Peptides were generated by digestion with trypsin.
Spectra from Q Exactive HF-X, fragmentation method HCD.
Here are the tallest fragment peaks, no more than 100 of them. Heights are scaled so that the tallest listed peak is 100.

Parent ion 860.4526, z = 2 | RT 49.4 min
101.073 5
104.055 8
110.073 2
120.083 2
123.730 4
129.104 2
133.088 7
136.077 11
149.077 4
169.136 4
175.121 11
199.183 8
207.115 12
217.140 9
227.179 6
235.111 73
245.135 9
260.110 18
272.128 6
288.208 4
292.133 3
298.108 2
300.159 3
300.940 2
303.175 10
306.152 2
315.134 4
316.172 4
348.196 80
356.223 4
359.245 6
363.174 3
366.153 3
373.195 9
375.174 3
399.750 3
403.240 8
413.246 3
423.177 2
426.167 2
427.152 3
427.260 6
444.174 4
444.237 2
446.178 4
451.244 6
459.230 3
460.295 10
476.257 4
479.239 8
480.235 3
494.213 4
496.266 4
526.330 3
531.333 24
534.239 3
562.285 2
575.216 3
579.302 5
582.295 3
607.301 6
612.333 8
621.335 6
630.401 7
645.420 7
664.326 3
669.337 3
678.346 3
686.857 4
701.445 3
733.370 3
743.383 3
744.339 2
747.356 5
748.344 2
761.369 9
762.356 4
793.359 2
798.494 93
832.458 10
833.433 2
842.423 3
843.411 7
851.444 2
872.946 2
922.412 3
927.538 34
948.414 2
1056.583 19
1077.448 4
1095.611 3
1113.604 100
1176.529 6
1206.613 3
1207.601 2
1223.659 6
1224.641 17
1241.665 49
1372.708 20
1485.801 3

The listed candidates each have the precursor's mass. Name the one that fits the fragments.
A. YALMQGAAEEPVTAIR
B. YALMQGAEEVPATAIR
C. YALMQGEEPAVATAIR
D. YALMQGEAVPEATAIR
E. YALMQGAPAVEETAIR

YALMQGEEPAVATAIR, listed as C.

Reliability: 99%
Peak labels:
101.07 → Imm-Q
104.06 → Imm-M
136.08 → Imm-Y
175.12 → y1
207.12 → a2
217.14 → int(LM-CO)
235.11 → b2
245.14 → int(LM)
260.11 → int(MQ)
288.21 → y2
315.13 → int(QGE)
316.17 → int(ALM)
348.20 → b3
359.25 → y3
373.20 → int(LMQ)
399.75 → y8(2+)
446.18 → int(MQGE)
451.24 → a4
460.30 → y4
479.24 → b4
531.33 → y5
579.30 → a5
607.30 → b5
612.33 → y12-H2O(2+)
621.34 → y12(2+)
630.40 → y6
664.33 → b6
678.35 → y13-NH3(2+)
686.86 → y13(2+)
701.45 → y7
793.36 → b7
798.49 → y8
851.44 → precursor-H2O(2+)
922.41 → b8
927.54 → y9
1056.58 → y10
1113.60 → y11
1223.66 → y12-H2O
1224.64 → y12-NH3
1241.67 → y12
1372.71 → y13
1485.80 → y14